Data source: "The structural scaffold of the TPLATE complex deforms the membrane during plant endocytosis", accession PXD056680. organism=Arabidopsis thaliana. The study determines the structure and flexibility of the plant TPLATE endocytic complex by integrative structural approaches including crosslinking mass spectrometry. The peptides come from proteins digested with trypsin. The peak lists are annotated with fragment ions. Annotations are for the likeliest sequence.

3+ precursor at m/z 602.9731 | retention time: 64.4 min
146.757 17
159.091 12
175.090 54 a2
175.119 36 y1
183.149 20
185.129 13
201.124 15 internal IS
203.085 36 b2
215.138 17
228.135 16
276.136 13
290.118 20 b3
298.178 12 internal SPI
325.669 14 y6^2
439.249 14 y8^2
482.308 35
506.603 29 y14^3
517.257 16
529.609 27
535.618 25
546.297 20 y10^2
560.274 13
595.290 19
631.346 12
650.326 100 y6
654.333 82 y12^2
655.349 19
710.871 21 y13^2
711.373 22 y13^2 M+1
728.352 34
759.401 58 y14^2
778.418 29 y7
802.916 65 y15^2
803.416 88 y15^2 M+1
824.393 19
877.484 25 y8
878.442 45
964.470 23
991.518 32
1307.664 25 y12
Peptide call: AMSPISEVDVKPGFSSR
Match probability: 0.99
Modifications: none; Chemical formula: C78H127N21O26S; Calculated mass: 1805.8982 Da; Precursor error: -0.4 ppm; Matched intensity: 64%; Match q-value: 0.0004; Precursor neutral mass: 1805.897 Da; Order not shown by the fragments: A1-M2, S6-E7, V8-D9, P12-S16